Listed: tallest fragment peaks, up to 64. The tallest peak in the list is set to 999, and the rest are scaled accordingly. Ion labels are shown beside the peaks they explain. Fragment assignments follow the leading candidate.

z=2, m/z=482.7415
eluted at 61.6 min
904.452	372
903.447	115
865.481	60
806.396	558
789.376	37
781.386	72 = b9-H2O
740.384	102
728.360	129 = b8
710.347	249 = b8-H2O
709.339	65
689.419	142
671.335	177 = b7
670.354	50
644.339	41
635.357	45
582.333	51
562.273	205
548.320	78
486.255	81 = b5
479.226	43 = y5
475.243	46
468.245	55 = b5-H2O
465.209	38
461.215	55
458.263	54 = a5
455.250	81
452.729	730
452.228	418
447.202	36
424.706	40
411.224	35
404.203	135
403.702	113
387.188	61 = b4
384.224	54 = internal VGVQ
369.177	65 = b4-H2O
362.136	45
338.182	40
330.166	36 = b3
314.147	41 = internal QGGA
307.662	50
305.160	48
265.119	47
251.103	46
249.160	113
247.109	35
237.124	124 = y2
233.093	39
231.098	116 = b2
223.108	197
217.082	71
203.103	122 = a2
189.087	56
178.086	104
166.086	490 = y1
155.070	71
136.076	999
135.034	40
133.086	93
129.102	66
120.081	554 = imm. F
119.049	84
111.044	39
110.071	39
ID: TEVGVQGGAF
Estimated confidence: very high
Alternatives: none found
Molecular formula: C42H65N11O15
Calculated monoisotopic mass: 963.4662 Da
Backbone bonds with an ion: 7 of 9
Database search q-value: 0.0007
Taxon: Homo sapiens
Neutral mass: 963.468 Da
Likely co-fragmented peptide: YSEYPPFSHRY [z=3] - 251.103 is b2, 338.182 is y2, 475.243 is y3, 562.273 is y4, 709.339 is y5, 806.396 is y6, 903.447 is y7

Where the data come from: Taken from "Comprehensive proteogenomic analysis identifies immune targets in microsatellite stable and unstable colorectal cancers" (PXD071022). The sample originates from Homo sapiens. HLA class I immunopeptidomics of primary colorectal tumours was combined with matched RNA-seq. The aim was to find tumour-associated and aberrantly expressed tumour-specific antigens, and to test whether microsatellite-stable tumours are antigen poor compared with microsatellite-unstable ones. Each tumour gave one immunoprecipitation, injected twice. Recorded for this sample: material: primary tumor tissue (colon); clinical group: colorectal signet ring cell carcinoma; extract: HLA class I peptides (W6/32 immunoprecipitation). Which protease was used? None; the peptides were measured undigested. Which instrument? Orbitrap Ascend.